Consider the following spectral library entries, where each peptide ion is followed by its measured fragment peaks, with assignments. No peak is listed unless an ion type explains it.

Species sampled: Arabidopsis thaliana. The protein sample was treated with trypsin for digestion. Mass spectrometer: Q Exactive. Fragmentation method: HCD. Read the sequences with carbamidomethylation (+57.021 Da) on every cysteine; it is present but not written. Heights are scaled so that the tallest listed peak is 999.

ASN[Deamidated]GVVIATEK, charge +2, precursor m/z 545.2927
129.102 202 y1-H2O
131.082 480 a2
159.076 535 b2
272.124 151 internal-N[Deamidated]GV
377.203 142 y3
412.184 104 b5-H2O
448.240 340 y4
509.774 400 y10++
536.287 229 parent-H2O++
561.324 579 y5
660.393 999 y6
759.459 227 y7
816.483 185 y8
931.510 905 y9
1018.545 107 y10
How sure: 99%